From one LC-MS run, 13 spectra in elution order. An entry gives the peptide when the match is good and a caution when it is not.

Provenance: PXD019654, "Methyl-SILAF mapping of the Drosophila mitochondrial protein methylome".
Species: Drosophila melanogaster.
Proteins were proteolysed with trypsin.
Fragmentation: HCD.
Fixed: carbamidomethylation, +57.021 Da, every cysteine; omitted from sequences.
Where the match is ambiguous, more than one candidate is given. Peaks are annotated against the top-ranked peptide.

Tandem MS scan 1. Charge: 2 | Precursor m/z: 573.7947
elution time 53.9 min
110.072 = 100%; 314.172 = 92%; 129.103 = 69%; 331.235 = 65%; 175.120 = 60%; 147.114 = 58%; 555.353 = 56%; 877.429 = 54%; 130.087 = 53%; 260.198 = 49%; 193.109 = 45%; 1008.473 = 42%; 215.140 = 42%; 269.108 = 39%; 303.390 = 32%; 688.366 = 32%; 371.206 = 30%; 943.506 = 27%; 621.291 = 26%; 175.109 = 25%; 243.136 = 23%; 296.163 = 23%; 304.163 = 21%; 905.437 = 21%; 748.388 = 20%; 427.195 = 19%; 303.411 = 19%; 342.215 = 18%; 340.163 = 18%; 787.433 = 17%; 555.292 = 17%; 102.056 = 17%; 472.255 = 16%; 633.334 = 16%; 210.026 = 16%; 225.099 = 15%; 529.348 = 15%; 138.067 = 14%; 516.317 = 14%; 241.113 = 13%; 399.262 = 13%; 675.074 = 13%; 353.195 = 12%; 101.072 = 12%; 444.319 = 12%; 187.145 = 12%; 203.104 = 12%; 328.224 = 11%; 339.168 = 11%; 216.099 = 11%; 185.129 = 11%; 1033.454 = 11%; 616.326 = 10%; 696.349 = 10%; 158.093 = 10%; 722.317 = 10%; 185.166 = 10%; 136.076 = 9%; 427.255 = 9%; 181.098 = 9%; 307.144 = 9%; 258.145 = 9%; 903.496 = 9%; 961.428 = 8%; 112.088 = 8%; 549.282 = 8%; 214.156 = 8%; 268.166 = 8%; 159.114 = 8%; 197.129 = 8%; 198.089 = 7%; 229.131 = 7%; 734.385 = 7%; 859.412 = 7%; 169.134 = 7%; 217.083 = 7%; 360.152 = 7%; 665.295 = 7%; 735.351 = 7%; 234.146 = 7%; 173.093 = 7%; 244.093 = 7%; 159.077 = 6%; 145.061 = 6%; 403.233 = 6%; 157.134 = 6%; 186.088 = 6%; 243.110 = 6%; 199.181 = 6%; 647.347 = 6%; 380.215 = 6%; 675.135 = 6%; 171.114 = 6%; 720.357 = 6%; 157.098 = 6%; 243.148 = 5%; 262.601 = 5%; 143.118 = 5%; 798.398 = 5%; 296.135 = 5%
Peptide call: none found

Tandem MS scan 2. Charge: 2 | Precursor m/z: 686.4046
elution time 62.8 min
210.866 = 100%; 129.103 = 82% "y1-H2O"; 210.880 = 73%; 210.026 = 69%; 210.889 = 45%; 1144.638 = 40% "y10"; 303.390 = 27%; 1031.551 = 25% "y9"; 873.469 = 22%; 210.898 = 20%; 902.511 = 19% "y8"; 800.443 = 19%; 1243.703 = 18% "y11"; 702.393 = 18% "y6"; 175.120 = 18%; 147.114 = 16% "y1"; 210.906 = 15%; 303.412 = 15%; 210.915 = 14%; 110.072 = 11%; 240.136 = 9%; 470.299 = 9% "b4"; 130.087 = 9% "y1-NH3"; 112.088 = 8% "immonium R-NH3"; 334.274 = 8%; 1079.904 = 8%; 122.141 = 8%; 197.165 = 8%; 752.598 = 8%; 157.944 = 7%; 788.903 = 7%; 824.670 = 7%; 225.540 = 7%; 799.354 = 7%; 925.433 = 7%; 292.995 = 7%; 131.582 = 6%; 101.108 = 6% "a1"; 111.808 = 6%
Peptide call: KVLESIGRDNIK [secure]
Precursor error: +4.7 ppm; Cleavages seen: 6 of 11; Order not fixed by the main ion series: S5-I6, G7-I11

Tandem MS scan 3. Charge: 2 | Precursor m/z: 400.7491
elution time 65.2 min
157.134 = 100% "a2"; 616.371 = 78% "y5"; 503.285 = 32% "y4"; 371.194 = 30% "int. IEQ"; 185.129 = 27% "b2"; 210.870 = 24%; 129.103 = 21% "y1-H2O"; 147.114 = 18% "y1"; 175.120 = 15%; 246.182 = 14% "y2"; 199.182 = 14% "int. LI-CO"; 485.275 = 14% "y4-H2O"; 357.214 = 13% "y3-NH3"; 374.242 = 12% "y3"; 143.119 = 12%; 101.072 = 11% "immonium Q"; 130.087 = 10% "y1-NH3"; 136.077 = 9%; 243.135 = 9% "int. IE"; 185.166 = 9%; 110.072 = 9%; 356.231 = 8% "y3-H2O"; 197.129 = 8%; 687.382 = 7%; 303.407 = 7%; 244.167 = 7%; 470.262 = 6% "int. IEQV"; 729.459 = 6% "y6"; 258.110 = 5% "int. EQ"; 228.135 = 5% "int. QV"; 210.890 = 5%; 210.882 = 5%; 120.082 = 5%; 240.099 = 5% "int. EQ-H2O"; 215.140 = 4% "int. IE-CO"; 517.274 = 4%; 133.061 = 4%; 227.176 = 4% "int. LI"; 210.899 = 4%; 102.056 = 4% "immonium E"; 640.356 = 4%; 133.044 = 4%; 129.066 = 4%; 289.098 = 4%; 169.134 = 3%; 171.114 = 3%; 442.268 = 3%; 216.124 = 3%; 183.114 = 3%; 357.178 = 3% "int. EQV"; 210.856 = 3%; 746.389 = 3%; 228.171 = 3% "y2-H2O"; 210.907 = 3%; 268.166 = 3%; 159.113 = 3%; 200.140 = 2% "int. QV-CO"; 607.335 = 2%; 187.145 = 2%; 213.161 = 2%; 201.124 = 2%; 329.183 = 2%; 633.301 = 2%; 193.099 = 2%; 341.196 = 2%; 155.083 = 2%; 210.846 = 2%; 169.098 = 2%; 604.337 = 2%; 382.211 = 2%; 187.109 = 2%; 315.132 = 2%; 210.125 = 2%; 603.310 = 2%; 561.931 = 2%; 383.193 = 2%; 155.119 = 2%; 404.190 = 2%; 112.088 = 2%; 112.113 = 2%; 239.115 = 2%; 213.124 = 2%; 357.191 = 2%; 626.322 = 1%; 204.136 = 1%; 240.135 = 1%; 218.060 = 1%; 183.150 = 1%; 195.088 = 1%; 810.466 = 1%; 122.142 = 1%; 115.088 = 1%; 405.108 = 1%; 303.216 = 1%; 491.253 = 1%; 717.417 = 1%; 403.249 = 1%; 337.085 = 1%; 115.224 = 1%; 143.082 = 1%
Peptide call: ALIEQVK [probable]
Precursor error: +4.1 ppm; Cleavages seen: 6 of 6; Order not fixed by the main ion series: none

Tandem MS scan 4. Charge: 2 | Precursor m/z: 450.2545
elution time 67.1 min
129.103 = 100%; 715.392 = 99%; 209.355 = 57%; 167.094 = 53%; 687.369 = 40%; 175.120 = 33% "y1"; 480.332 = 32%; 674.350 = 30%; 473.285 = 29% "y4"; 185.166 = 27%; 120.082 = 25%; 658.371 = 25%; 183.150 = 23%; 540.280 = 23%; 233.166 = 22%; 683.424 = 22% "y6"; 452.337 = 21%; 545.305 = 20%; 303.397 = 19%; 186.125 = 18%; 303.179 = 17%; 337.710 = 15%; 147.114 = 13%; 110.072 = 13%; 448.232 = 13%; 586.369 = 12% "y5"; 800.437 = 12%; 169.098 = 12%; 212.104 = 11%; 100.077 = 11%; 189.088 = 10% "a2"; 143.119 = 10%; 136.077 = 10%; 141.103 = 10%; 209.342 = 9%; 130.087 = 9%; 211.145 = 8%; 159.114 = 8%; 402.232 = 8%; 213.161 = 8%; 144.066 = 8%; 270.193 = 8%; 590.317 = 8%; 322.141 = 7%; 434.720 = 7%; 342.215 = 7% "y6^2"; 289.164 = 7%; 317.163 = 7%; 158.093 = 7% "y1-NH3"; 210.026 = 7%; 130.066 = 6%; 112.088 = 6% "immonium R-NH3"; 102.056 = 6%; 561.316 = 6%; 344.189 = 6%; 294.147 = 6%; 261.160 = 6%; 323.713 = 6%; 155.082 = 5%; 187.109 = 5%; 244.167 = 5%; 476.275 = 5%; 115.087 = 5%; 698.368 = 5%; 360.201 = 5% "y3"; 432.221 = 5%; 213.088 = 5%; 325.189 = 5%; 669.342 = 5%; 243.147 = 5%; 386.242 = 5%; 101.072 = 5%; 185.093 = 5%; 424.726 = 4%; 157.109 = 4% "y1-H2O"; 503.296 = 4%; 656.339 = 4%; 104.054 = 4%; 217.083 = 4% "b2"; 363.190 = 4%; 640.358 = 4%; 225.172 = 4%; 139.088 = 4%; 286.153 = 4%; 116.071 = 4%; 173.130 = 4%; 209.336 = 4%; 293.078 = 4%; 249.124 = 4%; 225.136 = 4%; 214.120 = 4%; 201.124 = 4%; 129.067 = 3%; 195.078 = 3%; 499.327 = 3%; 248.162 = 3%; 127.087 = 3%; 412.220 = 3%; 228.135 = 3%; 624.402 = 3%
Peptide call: DTPILNAR [favoured]
Likely co-fragmented peptide: IVPNLSEK [z=2] - 147.114 = y1 | 213.161 = b2 | 363.190 = y3 | 476.275 = y4 | 590.317 = y5 | 687.369 = y6

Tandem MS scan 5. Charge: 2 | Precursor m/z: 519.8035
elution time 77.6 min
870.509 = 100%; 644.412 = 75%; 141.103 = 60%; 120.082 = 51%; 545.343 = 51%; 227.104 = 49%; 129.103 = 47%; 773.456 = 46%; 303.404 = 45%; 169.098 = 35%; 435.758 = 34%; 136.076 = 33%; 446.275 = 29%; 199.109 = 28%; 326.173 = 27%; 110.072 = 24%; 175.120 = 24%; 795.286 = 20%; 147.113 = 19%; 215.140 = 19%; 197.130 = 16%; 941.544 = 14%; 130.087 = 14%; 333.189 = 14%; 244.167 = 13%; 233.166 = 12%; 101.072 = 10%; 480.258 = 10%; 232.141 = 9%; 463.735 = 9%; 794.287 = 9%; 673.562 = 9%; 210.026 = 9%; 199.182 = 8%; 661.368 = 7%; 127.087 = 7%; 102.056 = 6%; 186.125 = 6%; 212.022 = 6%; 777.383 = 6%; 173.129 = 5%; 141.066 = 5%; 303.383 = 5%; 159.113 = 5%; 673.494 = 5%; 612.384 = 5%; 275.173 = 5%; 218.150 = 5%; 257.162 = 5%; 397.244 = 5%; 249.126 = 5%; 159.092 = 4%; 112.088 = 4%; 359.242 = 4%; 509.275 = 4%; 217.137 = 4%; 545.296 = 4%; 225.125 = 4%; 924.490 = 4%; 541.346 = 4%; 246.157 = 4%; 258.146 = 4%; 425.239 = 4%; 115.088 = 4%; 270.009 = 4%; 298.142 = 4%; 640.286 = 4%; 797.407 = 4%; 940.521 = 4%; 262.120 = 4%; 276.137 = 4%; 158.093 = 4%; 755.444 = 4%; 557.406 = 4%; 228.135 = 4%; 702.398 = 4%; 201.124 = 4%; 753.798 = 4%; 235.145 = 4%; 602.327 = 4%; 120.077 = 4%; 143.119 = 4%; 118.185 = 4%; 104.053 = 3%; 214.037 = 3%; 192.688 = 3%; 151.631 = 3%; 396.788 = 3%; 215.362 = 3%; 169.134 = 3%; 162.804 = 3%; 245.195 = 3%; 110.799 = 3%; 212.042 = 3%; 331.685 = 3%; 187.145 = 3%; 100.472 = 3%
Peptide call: none found

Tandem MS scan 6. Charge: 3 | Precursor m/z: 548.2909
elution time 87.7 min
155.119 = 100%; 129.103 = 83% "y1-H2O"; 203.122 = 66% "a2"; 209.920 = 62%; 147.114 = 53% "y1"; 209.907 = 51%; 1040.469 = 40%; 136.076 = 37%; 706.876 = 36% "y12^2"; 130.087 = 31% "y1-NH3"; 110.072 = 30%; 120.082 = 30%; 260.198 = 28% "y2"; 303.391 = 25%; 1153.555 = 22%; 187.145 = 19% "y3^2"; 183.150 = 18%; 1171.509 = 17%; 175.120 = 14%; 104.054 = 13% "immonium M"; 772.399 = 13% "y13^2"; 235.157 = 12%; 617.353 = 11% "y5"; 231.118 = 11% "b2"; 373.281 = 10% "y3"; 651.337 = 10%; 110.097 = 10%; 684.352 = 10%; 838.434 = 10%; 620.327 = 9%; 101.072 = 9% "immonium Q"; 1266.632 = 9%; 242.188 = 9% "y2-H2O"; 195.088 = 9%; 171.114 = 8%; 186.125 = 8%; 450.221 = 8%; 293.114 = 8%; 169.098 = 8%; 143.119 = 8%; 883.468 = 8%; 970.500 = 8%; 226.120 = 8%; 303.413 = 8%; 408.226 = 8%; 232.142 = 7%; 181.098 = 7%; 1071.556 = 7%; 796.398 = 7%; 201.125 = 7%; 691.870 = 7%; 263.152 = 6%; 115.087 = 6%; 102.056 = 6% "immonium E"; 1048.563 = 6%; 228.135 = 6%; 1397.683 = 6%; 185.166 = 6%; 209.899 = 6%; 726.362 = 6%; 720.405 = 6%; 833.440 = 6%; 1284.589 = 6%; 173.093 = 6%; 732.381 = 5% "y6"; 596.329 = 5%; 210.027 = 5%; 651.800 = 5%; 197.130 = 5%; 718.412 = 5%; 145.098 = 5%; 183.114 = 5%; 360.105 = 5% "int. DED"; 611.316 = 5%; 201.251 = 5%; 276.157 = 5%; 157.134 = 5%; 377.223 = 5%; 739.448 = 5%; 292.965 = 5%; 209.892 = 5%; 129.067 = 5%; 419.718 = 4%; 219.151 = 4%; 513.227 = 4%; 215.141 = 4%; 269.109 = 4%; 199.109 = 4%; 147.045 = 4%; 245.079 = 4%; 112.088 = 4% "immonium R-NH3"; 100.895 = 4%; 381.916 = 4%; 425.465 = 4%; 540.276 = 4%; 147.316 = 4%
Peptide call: VMGERPIQDEDILK [probable]
Precursor error: +6.8 ppm; Cleavages seen: 7 of 13; Order not fixed by the main ion series: G3-Q8, E10-D11

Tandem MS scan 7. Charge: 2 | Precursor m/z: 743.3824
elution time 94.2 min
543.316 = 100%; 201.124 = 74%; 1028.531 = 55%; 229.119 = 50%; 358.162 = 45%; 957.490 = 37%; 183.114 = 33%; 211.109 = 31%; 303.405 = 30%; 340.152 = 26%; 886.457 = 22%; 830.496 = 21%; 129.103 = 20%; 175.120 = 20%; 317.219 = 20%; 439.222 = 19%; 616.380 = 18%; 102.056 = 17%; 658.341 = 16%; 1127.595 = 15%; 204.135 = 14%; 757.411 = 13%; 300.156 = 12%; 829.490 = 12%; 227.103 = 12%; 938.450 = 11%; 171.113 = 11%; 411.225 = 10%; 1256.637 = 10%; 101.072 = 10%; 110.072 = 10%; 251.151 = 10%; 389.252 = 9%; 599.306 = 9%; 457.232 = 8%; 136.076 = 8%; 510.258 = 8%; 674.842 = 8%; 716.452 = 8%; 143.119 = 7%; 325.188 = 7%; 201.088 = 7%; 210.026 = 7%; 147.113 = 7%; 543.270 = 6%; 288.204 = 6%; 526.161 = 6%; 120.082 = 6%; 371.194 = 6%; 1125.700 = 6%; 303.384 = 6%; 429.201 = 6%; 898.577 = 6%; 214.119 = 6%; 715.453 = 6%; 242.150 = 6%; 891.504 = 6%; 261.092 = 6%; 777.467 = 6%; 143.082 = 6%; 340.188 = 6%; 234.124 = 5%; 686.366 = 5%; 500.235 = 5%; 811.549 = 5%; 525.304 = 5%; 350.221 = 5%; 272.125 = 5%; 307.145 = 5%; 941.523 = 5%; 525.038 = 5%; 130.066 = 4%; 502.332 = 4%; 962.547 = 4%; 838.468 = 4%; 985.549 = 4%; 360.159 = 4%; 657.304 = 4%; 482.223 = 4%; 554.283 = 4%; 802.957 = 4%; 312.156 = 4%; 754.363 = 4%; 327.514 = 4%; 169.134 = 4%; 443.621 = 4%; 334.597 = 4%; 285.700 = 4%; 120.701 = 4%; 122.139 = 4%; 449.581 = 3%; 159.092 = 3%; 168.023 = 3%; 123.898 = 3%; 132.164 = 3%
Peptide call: not identified

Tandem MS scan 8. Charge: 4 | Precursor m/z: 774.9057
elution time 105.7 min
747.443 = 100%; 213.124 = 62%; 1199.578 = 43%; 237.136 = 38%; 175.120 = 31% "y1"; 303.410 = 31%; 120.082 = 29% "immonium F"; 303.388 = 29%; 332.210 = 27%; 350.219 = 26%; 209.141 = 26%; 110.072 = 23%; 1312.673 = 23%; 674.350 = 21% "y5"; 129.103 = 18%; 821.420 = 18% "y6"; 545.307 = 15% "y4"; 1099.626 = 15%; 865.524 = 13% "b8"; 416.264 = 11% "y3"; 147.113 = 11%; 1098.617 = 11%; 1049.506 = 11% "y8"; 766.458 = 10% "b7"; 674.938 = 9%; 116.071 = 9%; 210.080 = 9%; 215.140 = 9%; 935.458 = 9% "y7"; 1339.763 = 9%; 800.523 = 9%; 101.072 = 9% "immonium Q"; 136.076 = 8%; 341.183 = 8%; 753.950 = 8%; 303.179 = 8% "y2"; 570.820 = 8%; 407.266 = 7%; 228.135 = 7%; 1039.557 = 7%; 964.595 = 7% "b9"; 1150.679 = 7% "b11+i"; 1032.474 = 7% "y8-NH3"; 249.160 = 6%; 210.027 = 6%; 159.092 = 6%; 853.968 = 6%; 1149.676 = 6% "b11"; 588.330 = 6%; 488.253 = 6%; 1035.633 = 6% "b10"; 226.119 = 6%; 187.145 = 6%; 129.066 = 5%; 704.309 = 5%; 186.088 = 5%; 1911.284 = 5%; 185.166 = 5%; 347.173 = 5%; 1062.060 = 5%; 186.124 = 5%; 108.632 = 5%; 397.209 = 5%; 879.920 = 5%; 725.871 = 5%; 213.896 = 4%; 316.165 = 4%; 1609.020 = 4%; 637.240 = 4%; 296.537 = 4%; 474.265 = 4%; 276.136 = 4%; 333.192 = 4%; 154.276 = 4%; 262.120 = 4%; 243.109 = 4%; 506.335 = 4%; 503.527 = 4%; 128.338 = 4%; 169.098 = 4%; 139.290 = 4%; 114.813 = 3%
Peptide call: LASRPQLVVANKLDVEEGQNNFEELQR [probable]
Precursor error: -2.0 ppm; Cleavages seen: 13 of 26; Order not fixed by the main ion series: L1-L7, K12-Q19

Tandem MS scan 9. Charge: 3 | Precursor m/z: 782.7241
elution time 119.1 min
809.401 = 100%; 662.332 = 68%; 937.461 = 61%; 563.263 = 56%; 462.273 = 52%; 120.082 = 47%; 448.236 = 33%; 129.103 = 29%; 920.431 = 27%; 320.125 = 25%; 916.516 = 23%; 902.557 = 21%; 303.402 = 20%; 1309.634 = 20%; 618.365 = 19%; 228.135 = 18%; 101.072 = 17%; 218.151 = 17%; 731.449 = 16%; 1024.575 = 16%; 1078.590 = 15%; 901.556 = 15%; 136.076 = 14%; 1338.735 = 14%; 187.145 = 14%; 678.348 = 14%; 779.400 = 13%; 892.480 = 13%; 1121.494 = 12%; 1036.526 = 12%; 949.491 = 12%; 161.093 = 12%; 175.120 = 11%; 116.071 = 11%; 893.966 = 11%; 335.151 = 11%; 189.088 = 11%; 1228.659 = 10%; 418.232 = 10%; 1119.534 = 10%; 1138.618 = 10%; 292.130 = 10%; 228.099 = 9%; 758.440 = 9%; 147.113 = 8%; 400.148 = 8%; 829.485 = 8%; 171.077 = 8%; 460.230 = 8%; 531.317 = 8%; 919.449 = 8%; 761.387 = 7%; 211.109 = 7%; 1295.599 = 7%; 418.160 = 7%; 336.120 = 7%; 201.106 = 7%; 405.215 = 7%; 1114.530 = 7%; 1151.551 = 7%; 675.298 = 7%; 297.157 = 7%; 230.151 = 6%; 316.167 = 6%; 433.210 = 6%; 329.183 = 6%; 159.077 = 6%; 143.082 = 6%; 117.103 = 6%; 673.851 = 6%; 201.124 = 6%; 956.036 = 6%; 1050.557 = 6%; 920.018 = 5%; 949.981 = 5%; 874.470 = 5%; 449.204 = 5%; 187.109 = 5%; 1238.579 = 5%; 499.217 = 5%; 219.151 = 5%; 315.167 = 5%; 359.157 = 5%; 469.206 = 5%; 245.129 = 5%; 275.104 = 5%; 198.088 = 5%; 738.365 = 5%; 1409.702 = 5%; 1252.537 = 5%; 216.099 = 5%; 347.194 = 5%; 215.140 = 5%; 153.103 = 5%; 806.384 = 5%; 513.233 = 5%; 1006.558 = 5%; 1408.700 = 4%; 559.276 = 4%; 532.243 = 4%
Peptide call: unidentified
Several fragments fit a peptide of similar m/z: TKDGYLTLGTGSDVQFVDLCR [z=3] - 175.120 = y1 | 230.151 = b2 | 335.151 = y2 | 448.236 = y3 | 563.263 = y4 | 662.332 = y5 | 678.348 = b6 | 809.401 = y6 | 892.480 = b8 | 937.461 = y7 | 1036.526 = y8 | 1151.551 = y9 | 1238.579 = y10 | 1295.599 = y11 | 1309.634 = b13 | 1408.700 = b14

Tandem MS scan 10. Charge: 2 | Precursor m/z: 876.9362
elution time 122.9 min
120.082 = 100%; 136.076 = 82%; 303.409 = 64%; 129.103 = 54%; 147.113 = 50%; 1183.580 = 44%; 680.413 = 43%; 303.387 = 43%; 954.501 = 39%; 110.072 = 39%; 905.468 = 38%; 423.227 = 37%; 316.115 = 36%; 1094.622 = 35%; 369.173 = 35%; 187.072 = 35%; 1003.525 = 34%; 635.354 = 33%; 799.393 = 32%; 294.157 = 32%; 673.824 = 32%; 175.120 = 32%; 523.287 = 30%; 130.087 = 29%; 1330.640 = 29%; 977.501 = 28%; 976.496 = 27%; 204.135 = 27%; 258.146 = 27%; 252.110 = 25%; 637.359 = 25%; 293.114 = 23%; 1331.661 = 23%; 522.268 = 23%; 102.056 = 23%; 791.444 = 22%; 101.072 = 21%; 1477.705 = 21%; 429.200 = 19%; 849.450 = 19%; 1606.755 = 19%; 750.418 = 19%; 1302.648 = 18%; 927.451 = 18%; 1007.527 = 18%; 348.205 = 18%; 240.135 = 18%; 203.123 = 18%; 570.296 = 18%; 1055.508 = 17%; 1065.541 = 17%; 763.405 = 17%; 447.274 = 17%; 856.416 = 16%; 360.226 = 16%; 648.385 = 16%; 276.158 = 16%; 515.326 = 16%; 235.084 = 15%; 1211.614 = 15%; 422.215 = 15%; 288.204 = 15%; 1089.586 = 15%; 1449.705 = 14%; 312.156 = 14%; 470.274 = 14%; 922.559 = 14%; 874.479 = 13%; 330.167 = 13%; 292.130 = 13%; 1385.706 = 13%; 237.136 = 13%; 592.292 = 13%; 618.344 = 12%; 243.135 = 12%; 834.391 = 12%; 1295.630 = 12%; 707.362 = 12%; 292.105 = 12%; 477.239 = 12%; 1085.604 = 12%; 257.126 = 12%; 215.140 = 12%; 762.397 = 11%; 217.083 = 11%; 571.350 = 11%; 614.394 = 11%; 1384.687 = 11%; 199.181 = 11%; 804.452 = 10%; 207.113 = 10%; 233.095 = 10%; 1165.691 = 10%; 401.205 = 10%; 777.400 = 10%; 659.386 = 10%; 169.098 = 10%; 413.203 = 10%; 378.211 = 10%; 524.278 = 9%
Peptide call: no peptide assigned

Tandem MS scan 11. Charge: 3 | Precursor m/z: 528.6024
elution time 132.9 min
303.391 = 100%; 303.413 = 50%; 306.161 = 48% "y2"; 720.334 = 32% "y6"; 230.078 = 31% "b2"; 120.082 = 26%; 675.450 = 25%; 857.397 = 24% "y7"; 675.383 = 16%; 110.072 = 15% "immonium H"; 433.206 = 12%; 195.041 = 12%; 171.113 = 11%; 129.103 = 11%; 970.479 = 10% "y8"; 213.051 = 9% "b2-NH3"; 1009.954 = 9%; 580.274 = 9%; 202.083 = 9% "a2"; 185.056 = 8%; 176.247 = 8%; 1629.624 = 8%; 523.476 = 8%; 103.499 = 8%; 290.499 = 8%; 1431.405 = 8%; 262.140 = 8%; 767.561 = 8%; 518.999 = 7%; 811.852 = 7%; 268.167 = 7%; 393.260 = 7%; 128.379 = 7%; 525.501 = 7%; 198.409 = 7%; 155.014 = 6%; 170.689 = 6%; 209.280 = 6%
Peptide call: DNLTAVLHGIEDMR [probable]
Precursor error: +5.1 ppm; Cleavages seen: 5 of 13; Order not fixed by the main ion series: D1-N2, L3-V6, G9-D12, M13-R14

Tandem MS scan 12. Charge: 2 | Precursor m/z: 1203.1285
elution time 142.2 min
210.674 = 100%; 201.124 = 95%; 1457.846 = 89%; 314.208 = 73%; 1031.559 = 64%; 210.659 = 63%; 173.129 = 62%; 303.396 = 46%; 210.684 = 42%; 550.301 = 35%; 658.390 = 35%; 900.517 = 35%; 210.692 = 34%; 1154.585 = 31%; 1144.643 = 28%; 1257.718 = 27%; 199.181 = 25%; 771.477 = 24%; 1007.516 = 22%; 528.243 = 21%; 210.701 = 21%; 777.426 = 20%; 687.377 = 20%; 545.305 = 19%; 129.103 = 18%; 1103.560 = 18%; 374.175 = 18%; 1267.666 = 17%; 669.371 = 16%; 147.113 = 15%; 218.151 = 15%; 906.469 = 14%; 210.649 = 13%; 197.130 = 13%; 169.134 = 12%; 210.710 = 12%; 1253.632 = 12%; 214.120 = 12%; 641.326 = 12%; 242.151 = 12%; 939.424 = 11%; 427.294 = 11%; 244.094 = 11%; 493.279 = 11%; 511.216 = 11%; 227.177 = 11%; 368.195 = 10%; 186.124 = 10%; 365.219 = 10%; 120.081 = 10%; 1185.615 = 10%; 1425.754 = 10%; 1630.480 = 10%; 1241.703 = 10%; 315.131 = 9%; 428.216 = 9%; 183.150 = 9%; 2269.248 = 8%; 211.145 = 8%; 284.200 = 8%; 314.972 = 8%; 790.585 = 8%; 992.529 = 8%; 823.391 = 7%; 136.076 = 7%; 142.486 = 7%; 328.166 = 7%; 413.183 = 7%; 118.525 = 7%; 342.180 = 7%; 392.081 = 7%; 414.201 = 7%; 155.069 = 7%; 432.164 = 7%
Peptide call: unidentified

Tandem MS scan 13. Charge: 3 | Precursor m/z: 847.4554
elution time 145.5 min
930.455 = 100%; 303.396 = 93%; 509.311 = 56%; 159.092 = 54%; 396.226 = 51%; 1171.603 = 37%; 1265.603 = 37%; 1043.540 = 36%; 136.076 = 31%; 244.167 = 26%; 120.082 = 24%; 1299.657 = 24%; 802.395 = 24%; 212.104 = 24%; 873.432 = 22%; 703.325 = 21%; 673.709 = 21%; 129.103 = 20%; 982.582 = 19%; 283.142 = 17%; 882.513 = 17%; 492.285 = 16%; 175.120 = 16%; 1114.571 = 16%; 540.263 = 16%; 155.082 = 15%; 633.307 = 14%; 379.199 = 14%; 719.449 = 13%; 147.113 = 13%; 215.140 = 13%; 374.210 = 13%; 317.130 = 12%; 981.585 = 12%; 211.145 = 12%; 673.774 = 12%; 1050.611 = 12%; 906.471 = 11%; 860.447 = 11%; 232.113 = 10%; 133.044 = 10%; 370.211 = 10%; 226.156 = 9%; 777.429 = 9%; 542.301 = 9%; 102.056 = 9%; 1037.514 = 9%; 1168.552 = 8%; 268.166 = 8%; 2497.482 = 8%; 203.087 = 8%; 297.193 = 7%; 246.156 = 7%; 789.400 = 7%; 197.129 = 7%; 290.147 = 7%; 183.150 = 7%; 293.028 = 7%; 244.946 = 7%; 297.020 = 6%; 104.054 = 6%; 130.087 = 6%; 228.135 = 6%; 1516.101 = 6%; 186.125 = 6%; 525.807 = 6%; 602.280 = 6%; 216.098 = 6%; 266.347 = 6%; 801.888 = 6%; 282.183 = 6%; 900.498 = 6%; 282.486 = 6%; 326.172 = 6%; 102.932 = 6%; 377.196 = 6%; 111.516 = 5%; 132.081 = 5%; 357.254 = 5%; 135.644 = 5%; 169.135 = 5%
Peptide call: unassigned